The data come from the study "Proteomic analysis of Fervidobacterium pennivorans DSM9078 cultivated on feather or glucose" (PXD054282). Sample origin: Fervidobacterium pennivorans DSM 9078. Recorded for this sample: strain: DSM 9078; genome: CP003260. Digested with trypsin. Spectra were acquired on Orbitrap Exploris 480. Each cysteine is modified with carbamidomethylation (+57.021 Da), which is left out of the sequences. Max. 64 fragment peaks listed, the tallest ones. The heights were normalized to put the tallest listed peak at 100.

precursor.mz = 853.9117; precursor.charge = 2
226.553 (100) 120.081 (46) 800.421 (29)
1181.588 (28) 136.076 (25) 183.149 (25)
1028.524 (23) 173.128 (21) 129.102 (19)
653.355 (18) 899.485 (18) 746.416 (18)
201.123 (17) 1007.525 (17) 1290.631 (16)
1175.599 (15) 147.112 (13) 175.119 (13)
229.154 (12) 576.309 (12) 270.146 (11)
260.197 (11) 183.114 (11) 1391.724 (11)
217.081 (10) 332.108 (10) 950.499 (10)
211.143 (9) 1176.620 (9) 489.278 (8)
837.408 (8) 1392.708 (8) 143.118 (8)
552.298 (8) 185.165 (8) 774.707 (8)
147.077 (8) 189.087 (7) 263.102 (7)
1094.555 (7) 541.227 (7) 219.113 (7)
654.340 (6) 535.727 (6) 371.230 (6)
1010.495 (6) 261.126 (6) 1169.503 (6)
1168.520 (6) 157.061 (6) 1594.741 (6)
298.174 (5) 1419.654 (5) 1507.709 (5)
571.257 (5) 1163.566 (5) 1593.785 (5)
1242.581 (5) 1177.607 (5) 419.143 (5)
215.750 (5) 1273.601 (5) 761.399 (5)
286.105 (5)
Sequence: LSSEDFEVFTYELK
Confidence: 99%
Other candidates: n/a
PTMs: none
Molecular formula: C79H115N15O27
Precursor mass error: +0.1 ppm
Intensity explained: 43%
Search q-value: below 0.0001
Protein: Uncharacterized protein (Ferpe_1377, H9UD60)
Position in protein: 83-96
Measured neutral mass: 1705.809 Da
Order not shown by the fragments: L1-S2, Y11-E12
Explained peaks:
- y1, 147.112
- y2, 260.197
- y4, 552.298
- y5, 653.355
- y6, 800.421
- y7, 899.485
- y8, 1028.524
- y9, 1175.599
- y10, 1290.631
- y11, 1419.654
- b2, 201.123
- y1-18, 129.102
- y3-18, 371.230
- y10-17, 1273.601
- b2-18, 183.114
- b3-18, 270.146
- a2, 173.128
- int. SED, 332.108
- int. SSED, 419.143
- int. FTYE, 541.227
- F immonium, 120.081
- Y immonium, 136.076